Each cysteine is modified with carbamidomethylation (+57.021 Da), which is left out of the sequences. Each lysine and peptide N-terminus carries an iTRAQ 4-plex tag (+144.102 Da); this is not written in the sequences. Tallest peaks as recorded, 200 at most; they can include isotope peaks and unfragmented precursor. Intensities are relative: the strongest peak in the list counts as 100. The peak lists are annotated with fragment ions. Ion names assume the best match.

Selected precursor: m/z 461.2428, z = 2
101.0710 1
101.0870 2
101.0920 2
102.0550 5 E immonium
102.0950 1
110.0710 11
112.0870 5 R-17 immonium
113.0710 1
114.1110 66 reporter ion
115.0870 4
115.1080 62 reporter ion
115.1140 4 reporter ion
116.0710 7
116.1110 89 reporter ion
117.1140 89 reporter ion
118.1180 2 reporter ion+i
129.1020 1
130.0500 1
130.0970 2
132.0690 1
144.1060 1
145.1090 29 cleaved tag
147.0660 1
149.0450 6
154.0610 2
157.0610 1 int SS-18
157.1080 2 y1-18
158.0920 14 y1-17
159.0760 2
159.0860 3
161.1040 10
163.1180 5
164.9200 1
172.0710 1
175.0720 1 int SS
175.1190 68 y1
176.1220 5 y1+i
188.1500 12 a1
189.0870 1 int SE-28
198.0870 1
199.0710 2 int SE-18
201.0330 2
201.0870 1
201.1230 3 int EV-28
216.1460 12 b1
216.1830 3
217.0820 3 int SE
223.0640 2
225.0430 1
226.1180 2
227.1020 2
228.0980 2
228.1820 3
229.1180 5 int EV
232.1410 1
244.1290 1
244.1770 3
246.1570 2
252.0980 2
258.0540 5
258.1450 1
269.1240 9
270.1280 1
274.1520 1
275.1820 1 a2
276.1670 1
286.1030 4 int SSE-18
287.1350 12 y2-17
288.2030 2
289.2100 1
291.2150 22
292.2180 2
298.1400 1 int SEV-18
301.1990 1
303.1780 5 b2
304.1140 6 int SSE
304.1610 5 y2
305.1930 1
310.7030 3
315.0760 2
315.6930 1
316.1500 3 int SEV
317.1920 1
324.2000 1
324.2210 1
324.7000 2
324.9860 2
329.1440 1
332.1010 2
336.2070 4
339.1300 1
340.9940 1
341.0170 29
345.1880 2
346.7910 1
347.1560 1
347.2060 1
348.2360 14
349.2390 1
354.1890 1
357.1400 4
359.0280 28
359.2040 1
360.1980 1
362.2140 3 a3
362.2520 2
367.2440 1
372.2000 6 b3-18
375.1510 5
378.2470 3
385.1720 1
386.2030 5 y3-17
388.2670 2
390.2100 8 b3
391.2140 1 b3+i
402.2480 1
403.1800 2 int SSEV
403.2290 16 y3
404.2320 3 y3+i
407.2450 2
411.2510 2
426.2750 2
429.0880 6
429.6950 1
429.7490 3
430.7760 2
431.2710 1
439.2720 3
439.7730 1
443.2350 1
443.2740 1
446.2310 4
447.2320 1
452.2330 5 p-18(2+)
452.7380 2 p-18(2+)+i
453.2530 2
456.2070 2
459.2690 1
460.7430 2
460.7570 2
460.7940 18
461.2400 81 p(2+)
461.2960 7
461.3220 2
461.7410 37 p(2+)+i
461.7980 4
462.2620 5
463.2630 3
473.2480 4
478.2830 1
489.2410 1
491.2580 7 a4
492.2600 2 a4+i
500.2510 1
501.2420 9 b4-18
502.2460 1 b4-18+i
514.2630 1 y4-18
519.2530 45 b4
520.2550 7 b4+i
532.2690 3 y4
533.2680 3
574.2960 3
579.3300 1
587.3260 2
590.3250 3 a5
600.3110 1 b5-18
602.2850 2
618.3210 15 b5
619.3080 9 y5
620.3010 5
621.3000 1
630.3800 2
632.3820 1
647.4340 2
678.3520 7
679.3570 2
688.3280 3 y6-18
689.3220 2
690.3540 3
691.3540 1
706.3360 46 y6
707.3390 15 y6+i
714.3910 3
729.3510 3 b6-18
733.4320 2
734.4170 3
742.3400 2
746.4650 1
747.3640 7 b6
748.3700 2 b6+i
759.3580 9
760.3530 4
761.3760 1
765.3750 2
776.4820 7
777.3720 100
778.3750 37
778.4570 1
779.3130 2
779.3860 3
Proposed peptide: ASSEVER
How sure: confident, 99%
Modifications: only the fixed ones
Elemental formula: C34[13C]3H64N11[15N]O15
Precursor error: +2.8 ppm
Matched intensity: 60%
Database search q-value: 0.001
Residues the ladder does not order: none

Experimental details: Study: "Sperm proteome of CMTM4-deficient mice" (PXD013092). The sample derives from Mus musculus. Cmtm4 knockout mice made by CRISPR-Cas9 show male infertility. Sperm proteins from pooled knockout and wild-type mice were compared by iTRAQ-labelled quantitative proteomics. Conditions of this sample: material: sperm; itraq mix: Cmtm4 knockout and wild type. Enzyme used for proteolysis: trypsin. Which instrument? Q Exactive.